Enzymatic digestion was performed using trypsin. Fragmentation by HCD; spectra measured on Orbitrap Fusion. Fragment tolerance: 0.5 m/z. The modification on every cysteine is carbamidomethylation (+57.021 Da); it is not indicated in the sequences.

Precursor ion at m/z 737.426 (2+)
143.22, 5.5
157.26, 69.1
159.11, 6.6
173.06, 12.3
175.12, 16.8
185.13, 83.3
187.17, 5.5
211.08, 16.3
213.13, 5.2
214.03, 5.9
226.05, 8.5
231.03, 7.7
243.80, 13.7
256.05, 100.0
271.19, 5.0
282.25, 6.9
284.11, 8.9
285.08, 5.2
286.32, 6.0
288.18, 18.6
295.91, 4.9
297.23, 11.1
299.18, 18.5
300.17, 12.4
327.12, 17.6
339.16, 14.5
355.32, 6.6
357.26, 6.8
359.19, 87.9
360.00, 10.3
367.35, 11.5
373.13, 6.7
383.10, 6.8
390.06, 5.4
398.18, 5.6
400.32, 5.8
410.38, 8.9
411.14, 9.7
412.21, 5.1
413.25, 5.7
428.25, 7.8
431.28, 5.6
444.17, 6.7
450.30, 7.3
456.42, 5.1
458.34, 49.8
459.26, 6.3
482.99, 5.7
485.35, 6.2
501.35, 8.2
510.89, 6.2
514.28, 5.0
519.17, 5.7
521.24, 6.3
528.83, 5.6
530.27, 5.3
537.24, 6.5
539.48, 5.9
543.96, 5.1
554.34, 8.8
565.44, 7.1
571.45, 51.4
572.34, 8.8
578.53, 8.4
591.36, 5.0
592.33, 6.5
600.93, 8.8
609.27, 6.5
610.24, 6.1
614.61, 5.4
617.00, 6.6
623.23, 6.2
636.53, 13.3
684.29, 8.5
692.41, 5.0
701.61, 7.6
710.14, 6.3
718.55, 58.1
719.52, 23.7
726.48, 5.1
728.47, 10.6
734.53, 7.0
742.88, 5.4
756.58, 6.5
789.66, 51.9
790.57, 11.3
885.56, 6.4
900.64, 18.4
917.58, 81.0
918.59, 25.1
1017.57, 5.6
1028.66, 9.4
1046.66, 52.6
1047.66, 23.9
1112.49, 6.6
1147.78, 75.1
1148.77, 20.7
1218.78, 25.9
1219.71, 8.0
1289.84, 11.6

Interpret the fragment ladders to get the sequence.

The neutral mass calculated from the precursor m/z 737.426 and charge 2+ is 1472.837 Da.

In the y series, reading runs from the C-terminus and begins at water plus a proton (19.018):
y1 175.12: +156.10 = R
y2 288.18: +113.06 = L/I
y3 359.19: +71.01 = A
y4 458.34: +99.15 = V
y5 571.45: +113.11 = L/I
y6 718.55: +147.10 = F
y7 789.66: +71.11 = A
y8 917.58: +127.92 = K/Q
y9 1046.66: +129.08 = E
y10 1147.78: +101.12 = T
y11 1218.78: +71.00 = A
y12 1289.84: +71.06 = A
Last y -> MH+ (whole peptide): 184.00 = a gap that fits A + L/I, or P + S (order open)

We read the b series from the N-terminus, starting from a proton (1.007):
b2 185.13: +184.12 = a gap that fits A + L/I, or P + S (order open)
b3 256.05: +70.92 = A
b4 327.12: +71.07 = A
b5 428.25: +101.13 = T
b ion 756.58: +328.33 = a gap (residues unknown)

Reading, N- to C-terminus: (184.12 Da)AATE(K/Q)AFLVALR (unresolved stretches are given as masses). Mass does not tell L from I, so L stands for either.

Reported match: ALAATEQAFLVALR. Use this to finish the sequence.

AL weighs 184.121, for the gap of 184.12.
Peptide mass: 1472.835 Da (calculated).

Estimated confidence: 99%
Matched peaks: 157.26 [a_2], 175.12 [y_1], 185.13 [b_2], 256.05 [b_3], 271.19 [y_2-NH3], 288.18 [y_2], 299.18 [a_4], 327.12 [b_4], 359.19 [y_3], 360.00 [y_3 13C], 400.32 [a_5], 410.38 [b_5-H2O], 428.25 [b_5], 458.34 [y_4], 554.34 [y_5-NH3], 571.45 [y_5], 572.34 [y_5 13C], 636.53 [y_12-H2O^2], 718.55 [y_6], 719.52 [y_6 13C], 728.47 [parent-H2O^2], 756.58 [b_8], 789.66 [y_7], 790.57 [y_7 13C], 885.56 [b_9-H2O], 900.64 [y_8-NH3], 917.58 [y_8], 918.59 [y_8 13C], 1028.66 [y_9-H2O], 1046.66 [y_9], 1047.66 [y_9 13C], 1147.78 [y_10], 1148.77 [y_10 13C], 1218.78 [y_11], 1219.71 [y_11 13C], 1289.84 [y_12]